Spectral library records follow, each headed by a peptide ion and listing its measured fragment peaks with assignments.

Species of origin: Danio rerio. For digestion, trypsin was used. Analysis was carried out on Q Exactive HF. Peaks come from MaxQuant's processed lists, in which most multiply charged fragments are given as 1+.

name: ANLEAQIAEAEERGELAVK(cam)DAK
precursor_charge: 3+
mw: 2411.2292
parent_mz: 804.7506
# Peak m/z	relative abundance	Ion
169.061	7	b2-17
186.088	38	b2
200.103	3	int(AQ)
200.140	3	y2-18
215.140	5	int(LE-28)
218.150	6	y2
227.103	3
228.135	4	int(NL)
243.134	8	int(LE)
254.150	8
284.197	10	int(LAV)
299.172	14	b3
333.176	6	y3
341.220	3
383.194	6
411.188	7	b4-17
428.215	7	b4
482.227	4	b5-17
499.255	3	b5
518.296	8	y4
610.284	4	b6-17
617.364	3	y5
627.313	5	b6
658.324	5
688.402	3	y6
701.358	8
756.372	5
771.404	3
792.401	3	y14-18(2+)
801.401	8
801.916	5
843.397	11
865.424	3
885.463	4
907.461	3
935.460	8
948.501	3	y17-18(2+)
990.465	15
994.513	5
1049.527	4
1110.585	10
1114.089	10	y20(2+)
1115.070	6
1153.539	8
1166.621	5
1176.588	5
1210.554	25
1323.640	9
1455.712	7
1472.774	11	y13
1568.795	5
1606.844	60
1654.842	3	y15-18
1672.853	73	y15
1696.848	3
1767.897	13
1785.941	51	y16
1896.958	24	y17-17
1913.997	46	y17
1949.988	6
1968.023	7	y18-17
1985.034	100	y18
2096.062	8	y19-18
2114.075	76	y19
END
Est. probability: 90%